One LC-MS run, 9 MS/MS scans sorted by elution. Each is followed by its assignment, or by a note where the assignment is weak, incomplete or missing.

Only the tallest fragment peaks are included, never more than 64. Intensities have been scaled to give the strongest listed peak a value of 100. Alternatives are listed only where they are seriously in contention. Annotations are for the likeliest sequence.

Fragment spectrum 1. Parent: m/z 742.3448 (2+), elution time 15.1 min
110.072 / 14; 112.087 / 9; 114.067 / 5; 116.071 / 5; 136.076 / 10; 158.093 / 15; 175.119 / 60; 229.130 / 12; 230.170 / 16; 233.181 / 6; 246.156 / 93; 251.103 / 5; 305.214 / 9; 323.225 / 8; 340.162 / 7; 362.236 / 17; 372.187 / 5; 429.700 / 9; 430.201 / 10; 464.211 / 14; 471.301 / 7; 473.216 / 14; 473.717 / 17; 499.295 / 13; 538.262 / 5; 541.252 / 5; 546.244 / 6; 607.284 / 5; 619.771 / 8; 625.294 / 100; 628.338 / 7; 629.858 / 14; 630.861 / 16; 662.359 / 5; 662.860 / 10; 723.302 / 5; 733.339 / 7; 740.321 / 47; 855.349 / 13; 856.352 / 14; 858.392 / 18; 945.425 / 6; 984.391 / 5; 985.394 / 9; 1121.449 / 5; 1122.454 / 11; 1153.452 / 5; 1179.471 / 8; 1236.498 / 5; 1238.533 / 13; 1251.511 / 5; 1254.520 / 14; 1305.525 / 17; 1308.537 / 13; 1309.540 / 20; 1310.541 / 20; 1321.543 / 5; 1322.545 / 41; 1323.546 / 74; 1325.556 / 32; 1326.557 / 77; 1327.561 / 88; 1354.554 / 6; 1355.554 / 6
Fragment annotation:
| m/z | ion |
|---|---|
| 110.072 | imm H |
| 112.087 | imm R-NH3 |
| 136.076 | imm Y |
| 158.093 | y1-NH3 |
| 175.119 | y1 |
| 229.130 | y2-NH3 |
| 246.156 | y2 |
| 251.103 | internal SY |
| 305.214 | intact tag |
| 362.236 | b1 |
| 429.700 | b5++ |
| 430.201 | b5++ isotope |
| 464.211 | b6-H2O++ |
| 471.301 | a2 |
| 473.216 | b6++ |
| 473.717 | b6++ isotope |
| 499.295 | b2 |
| 538.262 | y4 |
| 607.284 | y5-H2O |
| 625.294 | y5 |
| 628.338 | b3 |
| 740.321 | y6 |
| 855.349 | y7 |
| 856.352 | y7 isotope |
| 858.392 | b5 |
| 945.425 | b6 |
| 984.391 | y8 |
| 985.394 | y8 isotope |
| 1121.449 | y9 |
| 1122.454 | y9 isotope |
ID: [+304.2071]-GHEDDSYEAR via the M+1 peak - confident, 99%
PTMs: a TMTpro tag on the N-terminus
Explained intensity: 50%
Cleavages seen: 8 of 9
Residues whose order the peaks leave open: Y7-E8

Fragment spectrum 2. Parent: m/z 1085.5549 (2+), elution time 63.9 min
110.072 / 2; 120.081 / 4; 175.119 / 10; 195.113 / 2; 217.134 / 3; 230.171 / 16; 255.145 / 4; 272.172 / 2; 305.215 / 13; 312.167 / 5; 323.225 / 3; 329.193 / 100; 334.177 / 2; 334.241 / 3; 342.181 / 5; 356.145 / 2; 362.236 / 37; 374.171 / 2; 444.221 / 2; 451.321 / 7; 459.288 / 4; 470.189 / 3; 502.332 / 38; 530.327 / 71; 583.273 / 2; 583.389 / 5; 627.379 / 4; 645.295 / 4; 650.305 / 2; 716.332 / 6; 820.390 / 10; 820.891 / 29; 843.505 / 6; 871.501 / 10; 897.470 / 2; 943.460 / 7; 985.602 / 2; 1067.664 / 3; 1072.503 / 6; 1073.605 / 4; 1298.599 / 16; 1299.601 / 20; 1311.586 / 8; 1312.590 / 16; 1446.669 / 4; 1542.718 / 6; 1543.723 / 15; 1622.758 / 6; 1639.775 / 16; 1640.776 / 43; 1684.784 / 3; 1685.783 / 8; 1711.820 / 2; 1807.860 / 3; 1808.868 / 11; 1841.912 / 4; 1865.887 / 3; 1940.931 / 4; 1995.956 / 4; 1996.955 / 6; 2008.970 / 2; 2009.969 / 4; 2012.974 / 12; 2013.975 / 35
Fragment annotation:
| m/z | ion |
|---|---|
| 120.081 | imm F |
| 175.119 | y1 |
| 195.113 | internal PP |
| 255.145 | y2-NH3 |
| 272.172 | y2 |
| 305.215 | intact tag |
| 312.167 | y3-NH3 |
| 329.193 | y3 |
| 334.241 | a1 |
| 342.181 | internal PPF |
| 356.145 | internal PEE |
| 362.236 | b1 |
| 374.171 | internal FPE |
| 444.221 | y4 |
| 459.288 | b2 |
| 470.189 | internal PEEN |
| 502.332 | a3 |
| 530.327 | b3 |
| 583.273 | internal PEENI |
| 627.379 | b4 |
| 645.295 | y6 |
| 716.332 | y7 |
| 820.390 | y15++ |
| 820.891 | y15++ isotope |
| 843.505 | a6 |
| 871.501 | b6 |
| 943.460 | y9 |
| 1072.503 | y10 |
| 1298.599 | y12 |
| 1299.601 | y12 isotope |
| 1542.718 | y14 |
| 1543.723 | y14 isotope |
| 1622.758 | y15-NH3 |
| 1639.775 | y15 |
| 1640.776 | y15 isotope |
| 1807.860 | y17 |
| 1808.868 | y17 isotope |
ID: [+304.2071]-GPAPPFPEENIASNDGPR via the M+1 peak - confident, 99%
PTMs: a TMTpro tag on the N-terminus
Explained intensity: 76%
Cleavages seen: 13 of 17
Residues whose order the peaks leave open: P5-F6, P7-E8, N10-I11, S13-N14

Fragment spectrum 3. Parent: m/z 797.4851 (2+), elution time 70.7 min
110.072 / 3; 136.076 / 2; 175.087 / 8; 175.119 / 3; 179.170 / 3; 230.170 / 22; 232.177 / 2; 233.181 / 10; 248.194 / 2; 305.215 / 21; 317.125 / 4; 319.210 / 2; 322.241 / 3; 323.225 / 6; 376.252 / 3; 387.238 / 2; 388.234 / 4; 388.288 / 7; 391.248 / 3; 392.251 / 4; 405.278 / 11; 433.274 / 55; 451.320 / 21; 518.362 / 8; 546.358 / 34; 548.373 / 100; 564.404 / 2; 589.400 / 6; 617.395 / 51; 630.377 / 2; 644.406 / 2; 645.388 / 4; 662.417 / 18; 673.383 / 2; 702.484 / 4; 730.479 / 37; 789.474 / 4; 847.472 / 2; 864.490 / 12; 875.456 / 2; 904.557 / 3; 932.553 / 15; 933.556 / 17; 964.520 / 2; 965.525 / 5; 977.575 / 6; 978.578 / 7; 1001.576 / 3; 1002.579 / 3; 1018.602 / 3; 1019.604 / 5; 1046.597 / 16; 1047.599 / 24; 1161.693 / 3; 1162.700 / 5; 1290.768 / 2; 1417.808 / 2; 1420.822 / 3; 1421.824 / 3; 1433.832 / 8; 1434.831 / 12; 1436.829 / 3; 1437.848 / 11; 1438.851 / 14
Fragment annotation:
| m/z | ion |
|---|---|
| 305.215 | intact tag |
| 317.125 | internal W[+15.9949]N |
| 405.278 | a1 |
| 433.274 | b1 |
| 451.320 | y1 |
| 518.362 | a2 |
| 546.358 | b2 |
| 548.373 | y2 |
| 589.400 | a3 |
| 617.395 | b3 |
| 644.406 | y3-H2O |
| 645.388 | y3-NH3 |
| 662.417 | y3 |
| 702.484 | a4 |
| 730.479 | b4 |
| 847.472 | y4-NH3 |
| 864.490 | y4 |
| 904.557 | a5 |
| 932.553 | b5 |
| 933.556 | b5 isotope |
| 977.575 | y5 |
| 978.578 | y5 isotope |
| 1018.602 | a6 |
| 1046.597 | b6 |
| 1161.693 | y7 |
ID: [+304.2071]-QLALW[+15.9949]NPK[+304.2071] - probable, 90%
PTMs: a TMTpro tag on the N-terminus, oxidation on W5 and a TMTpro tag on K8
Explained intensity: 69%
Cleavages seen: 7 of 7
Residues whose order the peaks leave open: none

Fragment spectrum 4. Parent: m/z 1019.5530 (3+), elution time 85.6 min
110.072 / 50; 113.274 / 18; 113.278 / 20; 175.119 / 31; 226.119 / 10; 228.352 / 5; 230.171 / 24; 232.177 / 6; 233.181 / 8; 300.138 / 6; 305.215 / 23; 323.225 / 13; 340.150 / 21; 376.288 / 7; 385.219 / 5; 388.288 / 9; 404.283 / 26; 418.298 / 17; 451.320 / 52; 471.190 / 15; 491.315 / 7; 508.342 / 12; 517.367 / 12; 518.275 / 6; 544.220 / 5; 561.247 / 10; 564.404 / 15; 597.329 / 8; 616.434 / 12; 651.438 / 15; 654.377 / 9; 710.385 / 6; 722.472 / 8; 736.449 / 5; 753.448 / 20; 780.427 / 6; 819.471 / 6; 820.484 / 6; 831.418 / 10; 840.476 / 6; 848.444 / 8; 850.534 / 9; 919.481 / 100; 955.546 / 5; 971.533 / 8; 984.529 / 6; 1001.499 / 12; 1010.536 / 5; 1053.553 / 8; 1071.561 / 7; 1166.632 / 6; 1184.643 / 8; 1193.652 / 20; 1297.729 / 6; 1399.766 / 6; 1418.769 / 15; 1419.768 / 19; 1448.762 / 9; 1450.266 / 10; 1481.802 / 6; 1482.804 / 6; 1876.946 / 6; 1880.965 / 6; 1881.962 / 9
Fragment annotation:
| m/z | ion |
|---|---|
| 110.072 | imm H |
| 305.215 | intact tag |
| 376.288 | a1 |
| 404.283 | b1 |
| 451.320 | y1 |
| 491.315 | b2 |
| 564.404 | y2 |
| 597.329 | y8++ |
| 651.438 | y3 |
| 654.377 | b3 |
| 722.472 | y4 |
| 753.448 | b4 |
| 840.476 | b5 |
| 850.534 | y5 |
| 984.529 | b7 |
| 1053.553 | b8-H2O |
| 1071.561 | b8 |
| 1166.632 | b9-H2O |
| 1184.643 | b9 |
| 1193.652 | y8 |
| 1297.729 | b10 |
| 1418.769 | y10 |
| 1419.768 | y10 isotope |
| 1481.802 | b12-H2O |
| 1482.804 | b12-H2O isotope |
ID: [+304.2071]-VSYVSGSSLLTTHPQPMDQASLK[+304.2071] via the M+2 peak - probable, 90%; alternatively [+304.2071]-VSYVSGSSLLTTHPQ[+0.9840]PMDQASLK[+304.2071] via the M+1 peak - unlikely, 10%
The extra dalton could be deamidation or an isotope peak.
PTMs: a TMTpro tag on the N-terminus and a TMTpro tag on K23
Explained intensity: 43%
Cleavages seen: 16 of 22
Residues whose order the peaks leave open: G6-S7, T11-H13, P14-Q15, P16-D18

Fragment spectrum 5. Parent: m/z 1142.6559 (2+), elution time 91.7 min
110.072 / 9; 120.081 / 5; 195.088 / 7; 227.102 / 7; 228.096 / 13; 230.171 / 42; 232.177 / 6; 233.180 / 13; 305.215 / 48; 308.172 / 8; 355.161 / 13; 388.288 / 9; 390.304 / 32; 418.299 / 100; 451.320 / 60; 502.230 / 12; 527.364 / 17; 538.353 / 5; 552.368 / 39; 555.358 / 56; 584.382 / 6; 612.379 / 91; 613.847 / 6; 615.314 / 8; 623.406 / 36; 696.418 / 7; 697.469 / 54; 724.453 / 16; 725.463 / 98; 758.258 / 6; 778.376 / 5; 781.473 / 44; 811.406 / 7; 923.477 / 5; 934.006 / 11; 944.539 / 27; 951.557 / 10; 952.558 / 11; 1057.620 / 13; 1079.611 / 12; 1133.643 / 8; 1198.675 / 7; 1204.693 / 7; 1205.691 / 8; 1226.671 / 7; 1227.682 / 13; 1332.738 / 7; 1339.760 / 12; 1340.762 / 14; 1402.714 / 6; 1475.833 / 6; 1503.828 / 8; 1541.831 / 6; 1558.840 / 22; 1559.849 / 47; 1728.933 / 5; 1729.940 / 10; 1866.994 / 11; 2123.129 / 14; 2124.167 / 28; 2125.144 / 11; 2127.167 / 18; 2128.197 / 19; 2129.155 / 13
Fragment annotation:
| m/z | ion |
|---|---|
| 110.072 | imm H |
| 120.081 | imm F |
| 195.088 | internal HG |
| 227.102 | internal PE |
| 305.215 | intact tag |
| 308.172 | internal HGL |
| 355.161 | internal PEQ |
| 390.304 | a1 |
| 418.299 | b1 |
| 451.320 | y1 |
| 502.230 | internal PEQF |
| 527.364 | a2 |
| 552.368 | y2 |
| 555.358 | b2 |
| 584.382 | a3 |
| 612.379 | b3 |
| 613.847 | b8++ |
| 615.314 | internal PEQFL |
| 623.406 | y3 |
| 697.469 | a4 |
| 724.453 | y4 |
| 725.463 | b4 |
| 778.376 | internal PEQFLY |
| 781.473 | y5 |
| 944.539 | y6 |
| 951.557 | b6 |
| 952.558 | b6 isotope |
| 1057.620 | y7 |
| 1079.611 | b7 |
| 1133.643 | precursor-NH3++ |
| 1204.693 | y8 |
| 1205.691 | y8 isotope |
| 1332.738 | y9 |
| 1339.760 | b9 |
| 1340.762 | b9 isotope |
| 1541.831 | b11-H2O |
| 1558.840 | y11 |
| 1559.849 | b11 |
| 1728.933 | y13 |
| 1729.940 | y13 isotope |
ID: [+304.2071]-LHGLPEQFLYGTATK[+304.2071] via the M+1 peak - confident, 99%
PTMs: a TMTpro tag on the N-terminus and a TMTpro tag on K15
Explained intensity: 78%
Cleavages seen: 13 of 14
Residues whose order the peaks leave open: P5-E6

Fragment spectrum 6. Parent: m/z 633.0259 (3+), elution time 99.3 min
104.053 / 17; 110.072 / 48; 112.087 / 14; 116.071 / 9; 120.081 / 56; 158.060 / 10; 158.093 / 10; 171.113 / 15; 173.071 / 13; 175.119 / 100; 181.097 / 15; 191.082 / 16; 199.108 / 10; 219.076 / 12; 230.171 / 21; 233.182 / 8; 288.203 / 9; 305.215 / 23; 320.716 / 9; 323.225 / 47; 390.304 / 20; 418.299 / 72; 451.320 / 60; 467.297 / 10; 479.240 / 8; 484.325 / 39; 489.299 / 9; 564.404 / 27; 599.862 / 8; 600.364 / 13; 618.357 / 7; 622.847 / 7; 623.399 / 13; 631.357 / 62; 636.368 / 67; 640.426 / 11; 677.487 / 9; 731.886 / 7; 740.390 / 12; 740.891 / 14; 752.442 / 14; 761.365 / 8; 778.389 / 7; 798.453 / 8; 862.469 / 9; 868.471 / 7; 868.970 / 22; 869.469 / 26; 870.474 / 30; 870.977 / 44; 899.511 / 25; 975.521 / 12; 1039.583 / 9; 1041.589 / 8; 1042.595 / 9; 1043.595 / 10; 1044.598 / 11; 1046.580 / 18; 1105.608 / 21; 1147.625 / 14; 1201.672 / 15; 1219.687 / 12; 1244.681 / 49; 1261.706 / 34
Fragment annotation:
| m/z | ion |
|---|---|
| 112.087 | imm R-NH3 |
| 120.081 | imm F |
| 158.093 | y1-NH3 |
| 171.113 | internal PT-CO |
| 175.119 | y1 |
| 181.097 | internal PT-H2O |
| 199.108 | internal PT |
| 305.215 | intact tag |
| 320.716 | y5++ |
| 390.304 | a1 |
| 418.299 | b1 |
| 467.297 | y4-NH3 |
| 484.325 | y4 |
| 618.357 | b2-H2O |
| 622.847 | y10-NH3++ |
| 623.399 | y5-NH3 |
| 631.357 | y10++ |
| 636.368 | b2 |
| 640.426 | y5 |
| 740.390 | y11++ |
| 740.891 | y11++ isotope |
| 752.442 | y6-NH3 |
| 778.389 | internal PTFFER |
| 899.511 | y7-NH3 |
| 1046.580 | y8-NH3 |
| 1147.625 | y9-NH3 |
| 1244.681 | y10-NH3 |
| 1261.706 | y10 |
ID: [+304.2071]-LW[+31.9898]PTFFERPLVR - possible, 40%

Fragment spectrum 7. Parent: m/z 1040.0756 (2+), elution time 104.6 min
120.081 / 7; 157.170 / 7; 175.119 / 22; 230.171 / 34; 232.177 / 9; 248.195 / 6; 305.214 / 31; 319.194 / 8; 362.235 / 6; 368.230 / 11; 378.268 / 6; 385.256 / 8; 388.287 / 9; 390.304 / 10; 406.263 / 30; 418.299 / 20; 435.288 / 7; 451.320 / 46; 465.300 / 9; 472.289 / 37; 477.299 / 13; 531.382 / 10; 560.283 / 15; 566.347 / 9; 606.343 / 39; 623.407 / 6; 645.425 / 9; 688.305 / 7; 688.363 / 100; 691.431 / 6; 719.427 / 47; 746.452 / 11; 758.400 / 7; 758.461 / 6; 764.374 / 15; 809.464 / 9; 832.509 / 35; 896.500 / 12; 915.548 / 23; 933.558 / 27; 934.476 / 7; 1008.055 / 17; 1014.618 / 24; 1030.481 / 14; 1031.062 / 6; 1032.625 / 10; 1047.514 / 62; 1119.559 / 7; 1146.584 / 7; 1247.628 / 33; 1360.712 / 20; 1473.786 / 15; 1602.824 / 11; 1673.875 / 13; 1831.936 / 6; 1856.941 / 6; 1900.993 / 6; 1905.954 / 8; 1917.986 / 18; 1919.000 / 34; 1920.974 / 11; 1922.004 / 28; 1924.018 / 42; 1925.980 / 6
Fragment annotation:
| m/z | ion |
|---|---|
| 120.081 | imm F |
| 175.119 | y1 |
| 305.214 | intact tag |
| 368.230 | y3-NH3 |
| 378.268 | a1 |
| 385.256 | y3 |
| 406.263 | b1 |
| 472.289 | y4 |
| 477.299 | b2 |
| 606.343 | b3 |
| 688.363 | y6 |
| 691.431 | a4 |
| 719.427 | b4 |
| 832.509 | b5 |
| 915.548 | b6-H2O |
| 933.558 | b6 |
| 1014.618 | b7-H2O |
| 1030.481 | y9-NH3 |
| 1031.062 | precursor-H2O++ |
| 1032.625 | b7 |
| 1047.514 | y9 |
| 1146.584 | y10 |
| 1247.628 | y11 |
| 1360.712 | y12 |
| 1473.786 | y13 |
| 1602.824 | y14 |
| 1673.875 | y15 |
ID: [+304.2071]-TAELITVPFDSESPIR - probable, 90%
PTMs: a TMTpro tag on the N-terminus
Explained intensity: 58%
Cleavages seen: 11 of 15
Residues whose order the peaks leave open: P8-D10, S11-E12, P14-I15

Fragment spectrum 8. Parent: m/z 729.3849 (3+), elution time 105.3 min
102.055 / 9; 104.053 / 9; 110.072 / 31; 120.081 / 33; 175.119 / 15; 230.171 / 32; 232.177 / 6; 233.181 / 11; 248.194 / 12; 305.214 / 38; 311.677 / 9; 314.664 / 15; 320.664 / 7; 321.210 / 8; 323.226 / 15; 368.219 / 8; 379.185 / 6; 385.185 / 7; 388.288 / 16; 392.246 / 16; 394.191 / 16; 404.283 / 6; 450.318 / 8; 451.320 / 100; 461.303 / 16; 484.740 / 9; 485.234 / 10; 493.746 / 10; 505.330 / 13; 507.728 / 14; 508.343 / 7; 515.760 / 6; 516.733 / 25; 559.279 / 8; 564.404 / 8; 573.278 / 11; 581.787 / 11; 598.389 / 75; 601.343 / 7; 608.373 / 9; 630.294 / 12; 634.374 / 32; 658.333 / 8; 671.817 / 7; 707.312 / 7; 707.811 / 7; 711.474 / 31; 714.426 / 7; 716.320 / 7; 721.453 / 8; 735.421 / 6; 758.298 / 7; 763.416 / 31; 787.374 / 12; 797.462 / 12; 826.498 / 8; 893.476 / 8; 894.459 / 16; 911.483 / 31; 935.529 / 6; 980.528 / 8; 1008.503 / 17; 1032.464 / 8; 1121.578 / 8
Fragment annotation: -
ID: not identified

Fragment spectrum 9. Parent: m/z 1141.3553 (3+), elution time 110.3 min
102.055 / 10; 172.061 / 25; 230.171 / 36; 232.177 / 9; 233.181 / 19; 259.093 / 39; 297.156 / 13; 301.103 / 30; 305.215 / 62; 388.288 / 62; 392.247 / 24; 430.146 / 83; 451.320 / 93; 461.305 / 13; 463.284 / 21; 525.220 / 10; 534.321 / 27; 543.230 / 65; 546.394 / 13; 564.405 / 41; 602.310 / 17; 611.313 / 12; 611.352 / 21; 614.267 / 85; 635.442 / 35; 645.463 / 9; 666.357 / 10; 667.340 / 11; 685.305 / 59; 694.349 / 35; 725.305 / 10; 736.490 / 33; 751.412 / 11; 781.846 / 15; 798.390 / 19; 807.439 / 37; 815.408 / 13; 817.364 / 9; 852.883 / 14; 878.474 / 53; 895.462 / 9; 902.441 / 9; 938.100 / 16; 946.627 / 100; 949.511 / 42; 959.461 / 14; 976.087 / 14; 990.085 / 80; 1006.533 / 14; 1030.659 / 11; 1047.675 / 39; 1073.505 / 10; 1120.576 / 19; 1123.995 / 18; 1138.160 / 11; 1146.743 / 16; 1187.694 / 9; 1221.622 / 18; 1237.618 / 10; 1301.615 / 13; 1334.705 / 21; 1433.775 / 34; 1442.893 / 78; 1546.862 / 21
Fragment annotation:
| m/z | ion |
|---|---|
| 297.156 | internal PAQ |
| 305.215 | intact tag |
| 392.247 | b1 |
| 451.320 | y1 |
| 463.284 | b2 |
| 534.321 | b3 |
| 546.394 | y2-H2O |
| 564.405 | y2 |
| 635.442 | y3 |
| 645.463 | internal VLK[+304.2071] |
| 666.357 | a4 |
| 694.349 | b4 |
| 736.490 | y4 |
| 807.439 | b5 |
| 878.474 | b6 |
| 938.100 | y12++ |
| 946.627 | y6 |
| 949.511 | b7 |
| 990.085 | b14++ |
| 1006.533 | b8 |
| 1047.675 | y7 |
| 1120.576 | b9 |
| 1138.160 | b17++ |
| 1146.743 | y8 |
| 1187.694 | b18++ |
| 1221.622 | b10 |
| 1334.705 | b11 |
| 1433.775 | b12 |
| 1442.893 | y11 |
| 1546.862 | b13 |
ID: [+304.2071]-SAAC[+57.0215]LAAGNTLVLK[+304.2071]PAQVTPLTALK[+304.2071] via the M+1 peak - confident, 99%
PTMs: a TMTpro tag on the N-terminus, carbamidomethylation on C4, a TMTpro tag on K14 and a TMTpro tag on K25
Explained intensity: 56%
Cleavages seen: 21 of 24
Residues whose order the peaks leave open: P15-Q17, P20-L21

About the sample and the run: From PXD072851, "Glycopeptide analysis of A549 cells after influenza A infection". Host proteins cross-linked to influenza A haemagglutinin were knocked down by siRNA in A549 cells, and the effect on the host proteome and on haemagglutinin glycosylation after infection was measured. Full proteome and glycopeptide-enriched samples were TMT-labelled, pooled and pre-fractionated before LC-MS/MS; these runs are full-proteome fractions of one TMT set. Recorded for this sample: organism: Homo sapiens; influenza A virus; strain: A549; material: cells; fraction: F13. Proteins were digested with trypsin. Spectra were acquired by HCD fragmentation.